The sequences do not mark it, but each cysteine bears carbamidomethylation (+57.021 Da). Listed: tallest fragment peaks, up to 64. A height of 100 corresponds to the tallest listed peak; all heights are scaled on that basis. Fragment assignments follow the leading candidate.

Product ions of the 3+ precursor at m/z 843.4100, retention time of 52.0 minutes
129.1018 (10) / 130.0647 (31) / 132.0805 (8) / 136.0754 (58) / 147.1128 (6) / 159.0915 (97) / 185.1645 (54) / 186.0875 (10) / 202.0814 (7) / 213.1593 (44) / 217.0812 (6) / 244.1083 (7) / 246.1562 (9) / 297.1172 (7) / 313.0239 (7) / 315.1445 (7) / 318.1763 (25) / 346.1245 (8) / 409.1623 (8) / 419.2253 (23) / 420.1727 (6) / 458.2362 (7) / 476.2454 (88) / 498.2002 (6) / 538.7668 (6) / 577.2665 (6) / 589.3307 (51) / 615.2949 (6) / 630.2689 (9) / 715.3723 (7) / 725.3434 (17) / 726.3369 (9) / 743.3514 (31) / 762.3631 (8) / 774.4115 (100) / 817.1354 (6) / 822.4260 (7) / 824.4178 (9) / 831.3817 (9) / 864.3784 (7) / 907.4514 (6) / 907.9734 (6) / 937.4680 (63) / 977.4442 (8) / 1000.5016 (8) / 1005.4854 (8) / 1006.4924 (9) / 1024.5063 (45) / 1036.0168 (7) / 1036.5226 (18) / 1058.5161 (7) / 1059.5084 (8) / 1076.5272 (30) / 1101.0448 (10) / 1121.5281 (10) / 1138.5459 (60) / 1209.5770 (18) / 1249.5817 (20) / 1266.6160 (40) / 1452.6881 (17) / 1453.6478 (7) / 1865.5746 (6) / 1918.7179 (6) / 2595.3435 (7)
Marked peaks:
| m/z | ion |
|---|---|
| 147.11 | y1 |
| 318.18 | y3 |
| 419.23 | y4 |
| 476.25 | y5 |
| 589.33 | y6 |
| 774.41 | y8 |
| 937.47 | y9 |
| 1024.51 | y10 |
| 1138.55 | y11 |
| 1209.58 | y12 |
| 1266.62 | y13 |
| 1452.69 | y14 |
| 762.36 | y15(2+) |
| 213.16 | b2 |
| 615.29 | b6 |
| 743.35 | b7 |
| 1005.49 | b9 |
| 1076.53 | b10 |
| 129.10 | y1-18 |
| 458.24 | y5-18 |
| 1006.49 | y10-18 |
| 1121.53 | y11-17 |
| 1249.58 | y13-17 |
| 977.44 | y19-17(2+) |
| 725.34 | b7-18 |
| 726.34 | b7-17 |
| 824.42 | b8-18 |
| 1058.52 | b10-18 |
| 1059.51 | b10-17 |
| 185.16 | a2 |
| 186.09 | int. GQ |
| 202.08 | int. NS |
| 217.08 | int. TD |
| 244.11 | int. WG |
| 315.14 | int. AWG |
| 346.12 | int. TDE |
| 136.08 | immonium Y |
| 159.09 | immonium W |
Top hit: VLTDEGQVYAWGANSYGQLGTGNK
How sure: firm, 99%
Modified residues: none; Theoretical neutral mass: 2527.1979 Da; Matched intensity: 82%; Backbone bonds with an ion: 16 of 23; Source protein: RCC1 and BTB domain-containing protein 2 (RCBTB2, O95199); Position in protein: 271-294; Organism: Homo sapiens; Order taken from the database: V1-L2, T3-G6, V8-Y9, G17-Q18, G22-N23

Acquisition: Species of origin: Homo sapiens. The spectra were recorded with HCD fragmentation.